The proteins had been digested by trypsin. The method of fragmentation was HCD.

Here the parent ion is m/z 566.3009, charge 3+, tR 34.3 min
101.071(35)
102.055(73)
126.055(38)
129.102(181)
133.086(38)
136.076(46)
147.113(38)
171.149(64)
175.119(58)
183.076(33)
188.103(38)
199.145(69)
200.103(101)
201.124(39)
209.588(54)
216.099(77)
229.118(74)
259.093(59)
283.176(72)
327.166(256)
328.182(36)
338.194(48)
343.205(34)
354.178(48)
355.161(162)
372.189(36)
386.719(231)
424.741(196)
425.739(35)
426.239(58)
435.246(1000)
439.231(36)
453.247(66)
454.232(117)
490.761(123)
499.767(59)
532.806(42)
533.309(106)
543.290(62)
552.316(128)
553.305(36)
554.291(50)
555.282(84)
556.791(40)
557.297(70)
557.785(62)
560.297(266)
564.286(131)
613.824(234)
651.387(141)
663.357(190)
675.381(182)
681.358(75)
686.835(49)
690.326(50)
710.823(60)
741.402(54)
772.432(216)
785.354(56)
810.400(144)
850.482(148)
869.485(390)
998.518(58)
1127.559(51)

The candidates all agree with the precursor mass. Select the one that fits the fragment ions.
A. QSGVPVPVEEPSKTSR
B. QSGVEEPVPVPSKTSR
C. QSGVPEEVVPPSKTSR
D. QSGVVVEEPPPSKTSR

Option D.

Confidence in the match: firm, 99%
Marked peaks:
| m/z | ion |
|---|---|
| 175.119 | y1+ +R |
| 675.381 | y6+ |
| 338.194 | y6++ |
| 772.432 | y7+ +P |
| 386.719 | y7++ |
| 869.485 | y8+ +P |
| 435.246 | y8++ |
| 998.518 | y9+ +E |
| 499.767 | y9++ |
| 1127.559 | y10+ +E |
| 564.286 | y10++ |
| 613.824 | y11++ +V |
| 663.357 | y12++ +V |
| 741.402 | y14++ +GV |
| 216.099 | b2+ +QS |
| 372.189 | b4+ +GV |
| 426.239 | y8-H2O++ |
| 490.761 | y9-H2O++ |
| 555.282 | y10-H2O++ |
| 354.178 | b4-H2O+ |
| 355.161 | b4-NH3+ |
| 453.247 | b5-H2O+ |
| 454.232 | b5-NH3+ |
| 552.316 | b6-H2O+ |
| 681.358 | b7-H2O+ |
| 810.400 | b8-H2O+ |
| 101.071 | a1+ |
| 188.103 | a2+ |
| 560.297 | precursor-H2O+++ |
| 171.149 | internal-VV-CO |
| 199.145 | internal-VV |
| 201.124 | internal-VE-CO |
| 229.118 | internal-VE |
| 259.093 | internal-EE |
| 102.055 | immonium E |